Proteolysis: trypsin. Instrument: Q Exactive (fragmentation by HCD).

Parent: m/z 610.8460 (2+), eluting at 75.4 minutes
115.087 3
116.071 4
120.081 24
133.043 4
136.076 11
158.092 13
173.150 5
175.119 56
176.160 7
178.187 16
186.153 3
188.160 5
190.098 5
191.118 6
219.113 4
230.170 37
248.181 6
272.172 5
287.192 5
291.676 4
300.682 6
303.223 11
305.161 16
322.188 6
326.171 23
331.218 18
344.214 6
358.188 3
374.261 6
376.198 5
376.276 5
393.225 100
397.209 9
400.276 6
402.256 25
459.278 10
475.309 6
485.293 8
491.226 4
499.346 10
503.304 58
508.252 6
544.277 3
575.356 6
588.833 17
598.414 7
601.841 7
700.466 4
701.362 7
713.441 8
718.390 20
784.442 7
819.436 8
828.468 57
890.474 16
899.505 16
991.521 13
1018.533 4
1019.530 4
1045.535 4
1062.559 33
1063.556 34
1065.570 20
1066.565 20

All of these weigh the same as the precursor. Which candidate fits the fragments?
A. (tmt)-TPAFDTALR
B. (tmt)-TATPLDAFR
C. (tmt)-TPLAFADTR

Pick B, (tmt)-TATPLDAFR.

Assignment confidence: 0.99
Peaks accounted for:
imm. F: 120.081
y1-NH3: 158.092
y1: 175.119
int AF-CO: 191.118
int AF: 219.113
tag ion: 230.170
a1: 303.223
y2-NH3: 305.161
y2: 322.188
int PLD: 326.171
b1: 331.218
a2: 374.261
y3-NH3: 376.198
y3: 393.225
int PLDA: 397.209
b2: 402.256
a3: 475.309
b3-H2O: 485.293
y4-NH3: 491.226
b3: 503.304
y4: 508.252
int PLDAF: 544.277
p-H2O++: 601.841
y6-NH3: 701.362
b5: 713.441
y6: 718.390
y7: 819.436
b6: 828.468
y8: 890.474
b7: 899.505